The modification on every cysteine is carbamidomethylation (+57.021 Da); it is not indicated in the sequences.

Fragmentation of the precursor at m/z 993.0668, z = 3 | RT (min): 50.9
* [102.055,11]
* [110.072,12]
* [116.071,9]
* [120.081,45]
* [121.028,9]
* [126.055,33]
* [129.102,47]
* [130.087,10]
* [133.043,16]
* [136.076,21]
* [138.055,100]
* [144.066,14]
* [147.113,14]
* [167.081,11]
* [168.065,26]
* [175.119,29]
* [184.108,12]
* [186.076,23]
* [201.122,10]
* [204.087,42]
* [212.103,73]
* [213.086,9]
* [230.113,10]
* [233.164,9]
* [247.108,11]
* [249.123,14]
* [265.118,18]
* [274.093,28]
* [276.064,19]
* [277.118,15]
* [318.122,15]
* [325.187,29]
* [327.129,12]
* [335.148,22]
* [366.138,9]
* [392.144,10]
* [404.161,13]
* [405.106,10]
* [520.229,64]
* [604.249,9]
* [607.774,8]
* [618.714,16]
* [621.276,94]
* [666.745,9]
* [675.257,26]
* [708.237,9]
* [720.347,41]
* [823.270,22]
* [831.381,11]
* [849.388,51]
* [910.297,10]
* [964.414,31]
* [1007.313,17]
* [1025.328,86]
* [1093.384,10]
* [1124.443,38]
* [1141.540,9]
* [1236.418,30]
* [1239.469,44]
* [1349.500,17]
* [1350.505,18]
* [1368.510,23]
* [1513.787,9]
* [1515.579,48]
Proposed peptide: KCDCSGN[Deamidated]SDPNLIFEDCDEVTGQCR
Conf.: 0.90
Formula: C116H181N35O49S4; Bonds covered: 18 of 24; Protein match: Laminin subunit alpha-4 (LAMA4, Q16363); Taxon: Homo sapiens; Measured neutral mass: 2976.179 Da; Order taken from the database: K1-D3, C4-G6, P10-N11, G22-Q23
Annotated peaks:
m/z 175.12: y1+
m/z 335.15: y2+
m/z 520.23: y4+
m/z 621.28: y5+
m/z 720.35: y6+
m/z 849.39: y7+
m/z 964.41: y8+
m/z 1124.44: y9+
m/z 1239.47: y10+
m/z 1368.51: y11+
m/z 1515.58: y12+
m/z 404.16: b3+
m/z 708.24: b6+
m/z 823.27: b7+
m/z 910.30: b8+
m/z 1025.33: b9+
m/z 1236.42: b11+
m/z 618.71: b11++
m/z 1349.50: b12+
m/z 675.26: b12++
m/z 318.12: y2-NH3+
m/z 604.25: y5-NH3+
m/z 831.38: y7-H2O+
m/z 1350.51: y11-H2O+
m/z 1007.31: b9-H2O+
m/z 666.75: b12-NH3++
m/z 184.11: internal PN-CO
m/z 201.12: internal VT
m/z 212.10: internal PN
m/z 213.09: internal DP
m/z 249.12: internal FE-CO
m/z 276.06: internal CD
m/z 277.12: internal FE
m/z 325.19: internal PNL
m/z 327.13: internal DPN
m/z 392.14: internal FED
m/z 405.11: internal EDC
m/z 102.06: imm E
m/z 120.08: imm F
m/z 133.04: imm C(cam)

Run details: Taxon: Homo sapiens. Cell supernatant (secreted proteins) digested for bottom-up label-free proteomics; data-dependent LC-MS/MS on a Q Exactive Orbitrap; MaxQuant identification and label-free quantification. Sample details: strain: normal human dermal fibroblasts (primary); material: cell culture supernatant (secreted proteins); treatment: untreated control; method: label-free DDA, Q Exactive. The enzyme used for digestion was trypsin. The experiment used HCD for fragmentation.